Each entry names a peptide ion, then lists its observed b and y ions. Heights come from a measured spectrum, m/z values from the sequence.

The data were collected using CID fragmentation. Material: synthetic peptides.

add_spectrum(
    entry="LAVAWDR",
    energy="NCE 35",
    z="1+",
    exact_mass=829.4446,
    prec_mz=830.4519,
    moz=[717.37, 656.34, 646.33, 547.26, 541.31, 476.23, 355.23, 290.15, 284.20],
    RelativeIntensity=[400, 877, 999, 681, 779, 529, 448, 281, 398],
    annotation=["y6", "b6", "y5", "y4", "b5", "y3", "b4", "y2", "b3"]
)

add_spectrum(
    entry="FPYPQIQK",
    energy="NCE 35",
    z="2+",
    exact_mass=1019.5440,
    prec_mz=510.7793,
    moz=[874.45, 873.48, 776.43, 746.39, 633.30, 613.37, 516.31, 505.24, 437.25, 408.19, 388.72, 388.26, 307.19, 275.17, 245.13, 147.11],
    RelativeIntensity=[147, 111, 536, 68, 47, 999, 24, 1, 883, 184, 474, 26, 55, 21, 162, 10],
    annotation=["b7", "y7", "y6", "b6", "b5", "y5", "y4", "b4", "y7^2+", "b3", "y6^2+", "y3", "y5^2+", "y2", "b2", "y1"]
)

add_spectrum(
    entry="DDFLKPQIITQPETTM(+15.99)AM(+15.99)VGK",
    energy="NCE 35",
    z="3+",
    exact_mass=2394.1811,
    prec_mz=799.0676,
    moz=[1626.84, 1438.69, 1396.75, 1325.61, 1299.69, 1224.56, 1171.64, 1140.58, 1125.05, 1096.53, 1096.50, 1070.59, 1047.00, 1009.54, 999.45, 973.48, 957.50, 952.99, 937.96, 888.95, 870.41, 864.45, 844.42, 840.42, 813.92, 776.39, 769.36, 763.40, 719.85, 716.36, 698.88, 668.31, 663.31, 650.35, 619.31, 612.78, 586.32, 548.75, 535.80, 521.28, 500.23, 491.21, 479.26, 450.24, 385.18, 378.13, 310.16, 303.20, 261.14, 231.06, 225.62],
    RelativeIntensity=[1, 2, 5, 39, 205, 61, 95, 26, 48, 999, 999, 277, 57, 38, 75, 114, 267, 58, 67, 131, 109, 29, 66, 18, 16, 148, 146, 130, 130, 72, 49, 152, 165, 149, 74, 72, 208, 656, 83, 70, 23, 99, 32, 29, 11, 75, 15, 46, 7, 5, 2],
    annotation=["b14", "y13", "b12", "y12", "b11", "y11", "b10", "y20^2+", "b20^2+", "b19^2+", "y10", "b9", "b18^2+", "y18^2+", "y9", "b17^2+", "b8", "y17^2+", "b16^2+", "y16^2+", "y8", "b15^2+", "b7", "y15^2+", "b14^2+", "y14^2+", "y7", "b13^2+", "y13^2+", "b6", "b12^2+", "y6", "y12^2+", "b11^2+", "b5", "y11^2+", "b10^2+", "y10^2+", "b9^2+", "y5", "y9^2+", "b4", "b8^2+", "y4", "y7^2+", "b3", "b5^2+", "y3", "y5^2+", "b2", "y4^2+"]
)